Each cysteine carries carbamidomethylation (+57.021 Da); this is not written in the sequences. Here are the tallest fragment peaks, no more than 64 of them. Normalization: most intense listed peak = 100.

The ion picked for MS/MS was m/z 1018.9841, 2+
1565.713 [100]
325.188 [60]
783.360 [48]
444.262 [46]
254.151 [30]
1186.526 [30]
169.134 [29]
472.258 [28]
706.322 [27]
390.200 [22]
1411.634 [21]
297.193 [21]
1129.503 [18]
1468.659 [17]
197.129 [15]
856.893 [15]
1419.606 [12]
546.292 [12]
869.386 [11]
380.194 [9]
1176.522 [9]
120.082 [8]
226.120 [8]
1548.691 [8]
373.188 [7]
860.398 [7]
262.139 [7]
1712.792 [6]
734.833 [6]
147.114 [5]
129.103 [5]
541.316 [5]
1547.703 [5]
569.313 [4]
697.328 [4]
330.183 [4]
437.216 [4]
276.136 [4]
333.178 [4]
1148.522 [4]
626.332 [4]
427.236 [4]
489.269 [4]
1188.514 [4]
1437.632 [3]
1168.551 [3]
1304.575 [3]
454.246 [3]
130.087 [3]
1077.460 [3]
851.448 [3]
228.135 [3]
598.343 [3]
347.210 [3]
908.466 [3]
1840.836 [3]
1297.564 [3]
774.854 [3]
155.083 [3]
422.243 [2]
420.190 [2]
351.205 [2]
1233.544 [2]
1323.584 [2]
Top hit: PVGAFPGPQGPYYCGVGADK (99%)
Modified residues: only the fixed ones | Molecular formula: C93H133N23O27S | Theoretical neutral mass: 2035.9462 Da | Bond coverage: 16 of 19 | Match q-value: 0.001 | Measured neutral mass: 2035.954 Da | Stretches of unproven order: P1-V2, P8-Q9, P11-Y12
Interpreted peaks:
1565.713 [100] = y(15)
325.188 [60] = b(4)
783.360 [48] = y(15)(2+)
444.262 [46] = a(5)
254.151 [30] = b(3)
1186.526 [30] = y(11)
169.134 [29] = a(2)
472.258 [28] = b(5)
706.322 [27] = y(7)
390.200 [22] = y(4)
1411.634 [21] = y(13)
297.193 [21] = a(4)
1129.503 [18] = y(10)
1468.659 [17] = y(14)
197.129 [15] = b(2)
856.893 [15] = y(16)(2+)
1419.606 [12] = none
546.292 [12] = y(6)
869.386 [11] = y(8)
380.194 [9] = internal-PGPQ
1176.522 [9] = none
120.082 [8] = Imm-F
226.120 [8] = internal-PQ
1548.691 [8] = b(15)
373.188 [7] = internal-GAFP
860.398 [7] = none
262.139 [7] = y(2)
1712.792 [6] = y(16)
734.833 [6] = y(14)(2+)
147.114 [5] = y(1)
129.103 [5] = y(1)-H2O
541.316 [5] = a(6)
1547.703 [5] = y(15)-H2O
569.313 [4] = b(6)
697.328 [4] = none
330.183 [4] = none
437.216 [4] = internal-PGPQG
276.136 [4] = internal-GAF
333.178 [4] = y(3)
1148.522 [4] = none
626.332 [4] = b(7)
427.236 [4] = none
489.269 [4] = y(5)
1188.514 [4] = none
1437.632 [3] = none
1168.551 [3] = none
1304.575 [3] = none
454.246 [3] = b(5)-H2O
130.087 [3] = y(1)-NH3
1077.460 [3] = none
851.448 [3] = b(9)
228.135 [3] = internal-VGA
598.343 [3] = none
347.210 [3] = none
908.466 [3] = b(10)
1840.836 [3] = y(18)
1297.564 [3] = y(12)-NH3
774.854 [3] = y(15)-NH3(2+)
155.083 [3] = internal-PG
422.243 [2] = none
420.190 [2] = none
351.205 [2] = none
1233.544 [2] = none
1323.584 [2] = none

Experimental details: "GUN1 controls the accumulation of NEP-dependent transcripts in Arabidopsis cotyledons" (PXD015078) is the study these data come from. Sample source (organism): Arabidopsis thaliana. Experimental condition: strain: Col-0; genotype: wild type; material: seedlings (cotyledons); treatment: none (no lincomycin); time: 6 days after sowing; extract: soluble protein fraction. The protease here was trypsin. Instrument of acquisition: Q Exactive.